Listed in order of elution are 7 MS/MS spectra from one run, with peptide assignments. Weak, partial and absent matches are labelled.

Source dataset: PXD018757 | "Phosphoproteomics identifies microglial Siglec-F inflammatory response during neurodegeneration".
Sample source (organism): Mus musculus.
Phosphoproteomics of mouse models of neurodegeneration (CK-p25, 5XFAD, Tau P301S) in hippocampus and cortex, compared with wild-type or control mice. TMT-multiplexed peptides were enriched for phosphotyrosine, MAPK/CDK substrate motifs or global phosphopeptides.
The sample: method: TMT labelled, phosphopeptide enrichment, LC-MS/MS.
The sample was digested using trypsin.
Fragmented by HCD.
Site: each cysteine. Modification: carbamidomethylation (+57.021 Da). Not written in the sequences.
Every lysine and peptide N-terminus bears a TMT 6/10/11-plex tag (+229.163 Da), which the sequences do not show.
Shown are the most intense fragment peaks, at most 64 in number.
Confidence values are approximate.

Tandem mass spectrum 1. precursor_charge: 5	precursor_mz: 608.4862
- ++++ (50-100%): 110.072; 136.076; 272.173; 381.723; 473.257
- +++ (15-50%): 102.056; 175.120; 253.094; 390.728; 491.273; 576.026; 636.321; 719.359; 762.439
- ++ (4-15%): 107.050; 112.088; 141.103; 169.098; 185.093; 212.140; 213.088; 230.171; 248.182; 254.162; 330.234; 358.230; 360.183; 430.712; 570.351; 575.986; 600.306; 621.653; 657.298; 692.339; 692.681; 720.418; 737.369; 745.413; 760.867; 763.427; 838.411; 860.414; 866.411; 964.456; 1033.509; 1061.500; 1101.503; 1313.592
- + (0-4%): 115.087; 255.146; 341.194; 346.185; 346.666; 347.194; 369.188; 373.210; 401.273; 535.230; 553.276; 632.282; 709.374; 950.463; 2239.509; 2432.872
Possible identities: {"GADYTEPDSPREPPGGAHDPAPRS[Phospho]PR": "90%"}
Theoretical neutral mass: 3037.3882 Da
Error: +2.1 ppm
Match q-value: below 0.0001
Protein match: Voltage-dependent P/Q-type calcium channel subunit alpha-1A (Cacna1a, P97445)
Location: 2295-2320
Precursor neutral mass: 3037.395 Da
Order not fixed by the main ion series: G1-A2, P7-D19, P20-A21, P22-S24
Interpreted peaks:
m/z 102.056: immonium E
m/z 110.072: immonium H
m/z 112.088: immonium R-NH3
m/z 136.076: immonium Y
m/z 141.103: internal PA-CO
m/z 169.098: internal PA
m/z 175.120: y1
m/z 185.093: internal SP
m/z 213.088: internal PD
m/z 230.171: tag ion
m/z 253.094: internal HD
m/z 254.162: y2-H2O
m/z 255.146: y2-NH3
m/z 272.173: y2
m/z 330.234: a2
m/z 341.194: y3-H3PO4
m/z 346.666: y5++
m/z 358.230: b2
m/z 381.723: y7-H3PO4++
m/z 430.712: y7++
m/z 473.257: b3
m/z 535.230: internal PGGAHD
m/z 553.276: internal PDSPR
m/z 600.306: y12-H3PO4++
m/z 636.321: b4
m/z 709.374: a5
m/z 719.359: b5-H2O
m/z 737.369: b5
m/z 762.439: y7-H3PO4
m/z 838.411: a6
m/z 860.414: y7
m/z 866.411: b6

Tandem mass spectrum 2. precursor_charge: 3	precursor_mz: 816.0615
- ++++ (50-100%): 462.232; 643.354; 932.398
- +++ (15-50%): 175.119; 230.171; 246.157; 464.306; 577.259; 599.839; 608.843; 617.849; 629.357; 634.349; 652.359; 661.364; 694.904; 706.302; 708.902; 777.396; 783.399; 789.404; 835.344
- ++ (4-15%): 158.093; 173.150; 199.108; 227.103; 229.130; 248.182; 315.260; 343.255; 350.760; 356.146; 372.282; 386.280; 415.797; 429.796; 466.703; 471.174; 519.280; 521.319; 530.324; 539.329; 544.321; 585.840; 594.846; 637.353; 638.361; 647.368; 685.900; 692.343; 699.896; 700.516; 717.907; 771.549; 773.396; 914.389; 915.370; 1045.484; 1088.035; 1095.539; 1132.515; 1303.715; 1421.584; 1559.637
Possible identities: {"LKASS[Phospho]CESIPEEDSEAR": "90%", "LKAS[Phospho]SCESIPEEDSEAR": "5%"}
The site of the modification is ambiguous.
Theoretical neutral mass: 2445.1500 Da
Error: +5.2 ppm
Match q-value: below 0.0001
Protein match: A-kinase anchor protein SPHKAP (Sphkap, Q6NSW3)
Location: 1063-1079
Precursor neutral mass: 2445.163 Da
Order not fixed by the main ion series: C6-E7, S14-E15
Interpreted peaks under the best match:
m/z 158.093: y1-NH3
m/z 175.119: y1
m/z 199.108: internal PE-CO
m/z 227.103: internal PE
m/z 229.130: y2-NH3
m/z 230.171: tag ion
m/z 246.157: y2
m/z 315.260: a1
m/z 343.255: b1
m/z 350.760: b2++
m/z 356.146: internal PEE
m/z 386.280: b3++
m/z 429.796: b4++
m/z 462.232: y4
m/z 464.306: b5-H3PO4++
m/z 466.703: y8++
m/z 471.174: internal PEED
m/z 544.321: b6-H3PO4++
m/z 577.259: y5
m/z 608.843: b7-H3PO4++
m/z 652.359: b8-H3PO4++
m/z 692.343: b8-H2O++
m/z 700.516: b2
m/z 706.302: y6
m/z 708.902: b9-H3PO4++
m/z 771.549: b3
m/z 783.399: p-H3PO4+++
m/z 835.344: y7
m/z 914.389: y8-H2O
m/z 915.370: y8-NH3
m/z 932.398: y8
m/z 1045.484: y9
m/z 1132.515: y10
m/z 1303.715: b8-H3PO4
m/z 1421.584: y12

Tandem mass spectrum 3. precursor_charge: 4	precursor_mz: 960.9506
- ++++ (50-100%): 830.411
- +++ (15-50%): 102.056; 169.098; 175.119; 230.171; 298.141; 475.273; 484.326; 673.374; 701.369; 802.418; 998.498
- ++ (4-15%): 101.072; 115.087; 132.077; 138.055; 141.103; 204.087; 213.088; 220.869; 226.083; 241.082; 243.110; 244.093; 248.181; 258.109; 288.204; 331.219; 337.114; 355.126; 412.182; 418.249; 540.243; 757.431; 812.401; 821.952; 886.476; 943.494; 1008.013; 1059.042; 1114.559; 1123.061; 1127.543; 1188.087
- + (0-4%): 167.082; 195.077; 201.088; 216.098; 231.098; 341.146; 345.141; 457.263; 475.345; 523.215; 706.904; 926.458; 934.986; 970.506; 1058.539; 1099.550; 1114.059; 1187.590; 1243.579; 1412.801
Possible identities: {"TSGPEEPAENQEETENEETSTNEAKS[Phospho]PVLR": "70%", "TSGPEEPAENQEETENEETS[Phospho]TNEAKSPVLR": "20%", "TSGPEEPAENQEETENEETST[Phospho]NEAKSPVLR": "10%"}
The site of the modification is ambiguous.
Protein match: Endoplasmic reticulum junction formation protein lunapark (Lnpk, Q7TQ95)
Location: 379-408
Precursor neutral mass: 3839.773 Da
Interpreted peaks under the best match:
m/z 101.072: immonium Q
m/z 102.056: immonium E
m/z 141.103: internal PA-CO
m/z 169.098: internal PA
m/z 175.119: y1
m/z 201.088: internal AE
m/z 213.088: internal ET-H2O
m/z 216.098: internal TN
m/z 226.083: internal EN-H2O
m/z 230.171: tag ion
m/z 231.098: internal ET
m/z 243.110: internal NQ
m/z 244.093: internal EN
m/z 258.109: internal QE
m/z 288.204: y2
m/z 298.141: internal EPA
m/z 331.219: b1
m/z 345.141: internal TEN
m/z 412.182: internal PAEN
m/z 418.249: b2
m/z 457.263: b3-H2O
m/z 475.273: b3
m/z 484.326: y4
m/z 540.243: internal PAENQ
m/z 673.374: a5
m/z 701.369: b5
m/z 706.904: y11-H3PO4++
m/z 757.431: y12-H3PO4++
m/z 802.418: a6
m/z 812.401: b6-H2O
m/z 821.952: y13-H3PO4++
m/z 830.411: b6
m/z 886.476: y14-H3PO4++
m/z 926.458: y14-H2O++
m/z 943.494: y15-H3PO4++
m/z 970.506: a8
m/z 998.498: b8
m/z 1008.013: y16-H3PO4++
m/z 1058.539: y17-H3PO4++
m/z 1099.550: a9
m/z 1123.061: y18-H3PO4++
m/z 1127.543: b9
m/z 1187.590: y19-H3PO4++
m/z 1188.087: y19-H3PO4++ isotope
m/z 1412.801: y11-H3PO4

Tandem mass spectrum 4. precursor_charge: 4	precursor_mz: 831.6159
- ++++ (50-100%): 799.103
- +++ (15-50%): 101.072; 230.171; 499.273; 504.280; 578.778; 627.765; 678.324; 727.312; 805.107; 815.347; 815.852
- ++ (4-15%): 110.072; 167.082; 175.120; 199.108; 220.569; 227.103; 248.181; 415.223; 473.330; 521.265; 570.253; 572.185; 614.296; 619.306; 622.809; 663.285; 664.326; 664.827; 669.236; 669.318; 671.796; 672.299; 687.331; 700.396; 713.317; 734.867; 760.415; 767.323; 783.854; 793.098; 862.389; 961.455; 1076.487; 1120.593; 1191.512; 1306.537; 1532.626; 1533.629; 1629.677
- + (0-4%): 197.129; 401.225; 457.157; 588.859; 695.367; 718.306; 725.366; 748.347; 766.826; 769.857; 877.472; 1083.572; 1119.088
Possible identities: {"TSRGS[Phospho]EPDDAQLQPPEDDDVNEDTVER": "50%", "TS[Phospho]RGSEPDDAQLQPPEDDDVNEDTVER": "25%", "T[Phospho]SRGSEPDDAQLQPPEDDDVNEDTVER": "20%"}
The site of the modification is ambiguous.
Protein match: RELT-like protein 2 (Rell2, Q8BRJ3)
Location: 48-74
Precursor neutral mass: 3322.434 Da
Interpreted peaks under the best match:
m/z 101.072: immonium Q
m/z 175.120: y1
m/z 199.108: internal EP-CO
m/z 227.103: internal EP
m/z 230.171: tag ion
m/z 415.223: b6-H3PO4++
m/z 457.157: internal EPDD
m/z 504.280: y4
m/z 521.265: b8-H3PO4++
m/z 570.253: b8++
m/z 572.185: internal PEDDD
m/z 578.778: b9-H3PO4++
m/z 614.296: b10-H3PO4++
m/z 619.306: y5
m/z 627.765: b9++
m/z 663.285: b10++
m/z 669.236: internal PPEDDD
m/z 678.324: b11-H3PO4++
m/z 700.396: b5-H3PO4
m/z 718.306: y12++
m/z 727.312: b11++
m/z 734.867: b12-H3PO4++
m/z 748.347: y6
m/z 766.826: y13++
m/z 783.854: b12++
m/z 815.347: y14++
m/z 815.852: y14++ isotope
m/z 862.389: y7
m/z 961.455: y8
m/z 1076.487: y9
m/z 1191.512: y10
m/z 1306.537: y11
m/z 1532.626: y13
m/z 1533.629: y13 isotope
m/z 1629.677: y14

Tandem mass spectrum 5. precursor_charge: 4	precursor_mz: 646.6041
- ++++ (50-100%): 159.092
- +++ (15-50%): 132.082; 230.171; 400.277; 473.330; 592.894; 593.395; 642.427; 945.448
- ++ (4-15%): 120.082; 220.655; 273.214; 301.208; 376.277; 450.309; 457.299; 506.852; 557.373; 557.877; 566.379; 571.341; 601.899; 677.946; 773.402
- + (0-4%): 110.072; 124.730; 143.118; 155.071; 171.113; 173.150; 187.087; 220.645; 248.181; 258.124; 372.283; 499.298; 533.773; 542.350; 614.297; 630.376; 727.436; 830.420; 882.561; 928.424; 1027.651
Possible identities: {"AVGNSDGDWAVATLKS[Phospho]PK": "99%"}
Theoretical neutral mass: 2582.3714 Da
Error: +6.1 ppm
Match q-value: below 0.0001
Protein match: Protein shisa-9 (Shisa9, Q9CZN4)
Location: 281-298
Precursor neutral mass: 2582.387 Da
Order not fixed by the main ion series: S5-D6, W9-L14, K15-S16
Interpreted peaks:
m/z 143.118: internal AV-CO
m/z 159.092: immonium W
m/z 171.113: internal AV
m/z 230.171: tag ion
m/z 258.124: internal WA
m/z 273.214: a1
m/z 301.208: b1
m/z 372.283: a2
m/z 376.277: y1
m/z 400.277: b2
m/z 450.309: y4-H3PO4++
m/z 457.299: b3
m/z 473.330: y2
m/z 499.298: y4++
m/z 506.852: y5-H3PO4++
m/z 542.350: y3-H3PO4
m/z 557.373: y6-H3PO4++
m/z 557.877: y6-H3PO4++ isotope
m/z 571.341: b4
m/z 592.894: y7-H3PO4++
m/z 593.395: y7-H3PO4++ isotope
m/z 642.427: y8-H3PO4++
m/z 677.946: y9-H3PO4++
m/z 773.402: b6
m/z 830.420: b7
m/z 928.424: b8-NH3
m/z 945.448: b8

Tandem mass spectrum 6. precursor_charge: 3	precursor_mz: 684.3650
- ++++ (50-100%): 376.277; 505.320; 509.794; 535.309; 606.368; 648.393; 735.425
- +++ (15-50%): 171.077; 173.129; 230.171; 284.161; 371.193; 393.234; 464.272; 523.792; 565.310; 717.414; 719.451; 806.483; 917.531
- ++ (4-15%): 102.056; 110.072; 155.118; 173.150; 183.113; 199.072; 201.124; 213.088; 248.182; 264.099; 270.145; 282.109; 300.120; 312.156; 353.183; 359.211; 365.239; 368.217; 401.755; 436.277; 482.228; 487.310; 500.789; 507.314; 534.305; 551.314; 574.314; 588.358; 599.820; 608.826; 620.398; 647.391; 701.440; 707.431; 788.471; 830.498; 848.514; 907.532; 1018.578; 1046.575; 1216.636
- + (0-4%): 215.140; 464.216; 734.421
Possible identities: {"YAALSLS[Phospho]ETSLTEK": "99%"}
Theoretical neutral mass: 2050.0641 Da
Error: +4.4 ppm
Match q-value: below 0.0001
Protein match: Apical junction component 1 homolog (Ajm1, A2AJA9)
Location: 503-516
Precursor neutral mass: 2050.073 Da
Order not fixed by the main ion series: S7-E8
Interpreted peaks:
m/z 102.056: immonium E
m/z 173.129: internal LS-CO
m/z 183.113: internal LS-H2O
m/z 201.124: internal LS
m/z 215.140: internal LT
m/z 230.171: tag ion
m/z 365.239: a1
m/z 376.277: y1
m/z 393.234: b1
m/z 436.277: a2
m/z 464.272: b2
m/z 487.310: y2-H2O
m/z 505.320: y2
m/z 507.314: a3
m/z 535.309: b3
m/z 588.358: y3-H2O
m/z 606.368: y3
m/z 620.398: a4
m/z 648.393: b4
m/z 701.440: y4-H2O
m/z 707.431: a5
m/z 717.414: b5-H2O
m/z 719.451: y4
m/z 735.425: b5
m/z 788.471: y5-H2O
m/z 806.483: y5
m/z 830.498: b6-H2O
m/z 848.514: b6
m/z 907.532: y6
m/z 917.531: b7-H3PO4
m/z 1046.575: b8-H3PO4

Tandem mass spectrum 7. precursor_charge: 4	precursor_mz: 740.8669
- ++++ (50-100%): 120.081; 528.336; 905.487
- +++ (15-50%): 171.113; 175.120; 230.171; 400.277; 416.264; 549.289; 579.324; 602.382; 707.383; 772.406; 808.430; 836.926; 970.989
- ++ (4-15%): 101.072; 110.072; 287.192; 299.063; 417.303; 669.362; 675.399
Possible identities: {"GLQFGSSFQRHS[Phospho]EPSTPTQYGALR": "40%", "GLQFGS[Phospho]SFQRHSEPSTPTQYGALR": "35%", "GLQFGSS[Phospho]FQRHSEPSTPTQYGALR": "20%"}
The site of the modification is ambiguous.
Protein match: Disks large-associated protein 2 (Dlgap2, Q8BJ42)
Location: 800-823
Precursor neutral mass: 2959.438 Da
Interpreted peaks under the best match:
m/z 101.072: immonium Q
m/z 110.072: immonium H
m/z 120.081: immonium F
m/z 175.120: y1
m/z 230.171: tag ion
m/z 287.192: b1
m/z 400.277: b2
m/z 416.264: y4
m/z 528.336: b3
m/z 579.324: y5
m/z 669.362: b10++
m/z 675.399: b4
m/z 707.383: y6
m/z 772.406: b12-H3PO4++
m/z 808.430: y7
m/z 836.926: b13-H3PO4++
m/z 905.487: y8